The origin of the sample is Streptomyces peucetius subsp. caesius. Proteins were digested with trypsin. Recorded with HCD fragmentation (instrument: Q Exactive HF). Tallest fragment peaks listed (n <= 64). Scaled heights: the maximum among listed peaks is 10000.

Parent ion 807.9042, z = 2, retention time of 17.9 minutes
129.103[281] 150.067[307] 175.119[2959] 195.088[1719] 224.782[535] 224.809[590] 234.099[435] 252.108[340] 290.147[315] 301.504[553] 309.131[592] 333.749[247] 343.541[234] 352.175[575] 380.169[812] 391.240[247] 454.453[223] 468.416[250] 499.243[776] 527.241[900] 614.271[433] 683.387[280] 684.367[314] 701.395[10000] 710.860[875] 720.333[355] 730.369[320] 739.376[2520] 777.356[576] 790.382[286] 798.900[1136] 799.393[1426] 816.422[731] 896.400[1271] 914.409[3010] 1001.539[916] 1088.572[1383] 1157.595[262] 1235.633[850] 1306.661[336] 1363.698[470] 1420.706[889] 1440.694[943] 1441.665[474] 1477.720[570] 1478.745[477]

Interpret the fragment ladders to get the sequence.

Charge 2+ and m/z 807.9042 put the neutral mass of the precursor at 1613.794 Da.

y ladder as read from the C-terminus, with water plus a proton (19.018) as the base:
y1 175.119: +156.101 = R
y2 290.147: +115.028 = D
y 701.395: +411.248 = residues left unassigned
y 816.422: +115.027 = D
y 1001.539: +185.117 = tentatively G + K, order unknown
y 1088.572: +87.033 = S
y 1235.633: +147.061 = F
y 1306.661: +71.028 = A
y 1363.698: +57.037 = G
y 1420.706: +57.008 = G
y 1477.720: +57.014 = G
Step from the final y ion to the whole peptide (MH+): 137.08 = H

The b series goes from the N-terminus, and its starting value is a proton (1.007):
b2 195.088: +194.081 = tentatively G + H, order unknown
b3 252.108: +57.020 = G
b4 309.131: +57.023 = G
b5 380.169: +71.038 = A
b6 527.241: +147.072 = F
b7 614.271: +87.030 = S
b9 799.393: +185.122 = tentatively G + K, order unknown
b10 914.409: +115.016 = D
b 1440.694: +526.285 = residues left unassigned
How far from the last b ion to MH+ minus water? 156.10 = R

These steps get as far as HGGGAFS{185.122}D{411.248}DR, leaving the gaps open.

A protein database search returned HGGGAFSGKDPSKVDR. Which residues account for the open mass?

GK accounts for the 185.122 gap (calc. 185.116).
PSKV accounts for the 411.248 gap (calc. 411.248).
Its calculated mass is 1613.791 Da, and the precursor gives 1613.794.

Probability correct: 99%
Fragment annotation:
* 175.119 = y(1)
* 195.088 = b(2)
* 234.099 = b(3)-H2O
* 252.108 = b(3)
* 290.147 = y(2)
* 309.131 = b(4)
* 352.175 = a(5)
* 380.169 = b(5)
* 499.243 = a(6)
* 527.241 = b(6)
* 614.271 = b(7)
* 683.387 = y(6)-H2O
* 684.367 = y(6)-NH3
* 701.395 = y(6)
* 710.860 = y(14)++
* 730.369 = y(15)-H2O++
* 739.376 = y(15)++
* 798.900 = precursor-H2O++
* 799.393 = b(9)
* 816.422 = y(7)
* 896.400 = b(10)-H2O
* 914.409 = b(10)
* 1001.539 = y(9)
* 1088.572 = y(10)
* 1235.633 = y(11)
* 1306.661 = y(12)
* 1363.698 = y(13)
* 1420.706 = y(14)
* 1440.694 = b(15)
* 1477.720 = y(15)